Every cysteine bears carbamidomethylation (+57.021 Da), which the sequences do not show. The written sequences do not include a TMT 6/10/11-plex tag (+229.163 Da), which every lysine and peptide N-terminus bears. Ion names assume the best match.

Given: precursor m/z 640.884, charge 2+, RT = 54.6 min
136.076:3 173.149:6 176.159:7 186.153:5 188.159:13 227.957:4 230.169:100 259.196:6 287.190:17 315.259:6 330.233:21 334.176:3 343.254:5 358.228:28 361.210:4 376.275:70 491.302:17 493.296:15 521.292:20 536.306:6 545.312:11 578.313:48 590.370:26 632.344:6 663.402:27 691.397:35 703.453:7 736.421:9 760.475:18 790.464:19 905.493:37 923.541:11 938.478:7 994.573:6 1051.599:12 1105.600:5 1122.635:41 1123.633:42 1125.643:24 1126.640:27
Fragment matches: 230.169 tag ion, 376.275 y1, 578.313 b4, 905.493 b7, 691.397 b5, 358.228 b2, 663.402 a5, 590.370 y3, 330.233 a2, 521.292 b3, 790.464 b6, 760.475 y5, 491.302 y2, 287.190 b1, 493.296 a3, 923.541 y6, 703.453 y4, 259.196 a1, 994.573 y7, 334.176 internal-YGI, 136.076 Y immonium
Candidates, best first: {"GAYGIVDK": "confident, 99%"}
Explained intensity: 69%
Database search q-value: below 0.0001
Protein's organism: Drosophila melanogaster

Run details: Source organism: Drosophila melanogaster. Conditions of this sample: material: embryos; time: 18-24 h after egg laying; extract: anti-HA immunoprecipitation; mixed conditions: BRWD3-HA IP and Oregon-R control IP, 3 replicates each. Proteins were proteolysed with trypsin. Fragmentation by HCD; spectra measured on Orbitrap Fusion.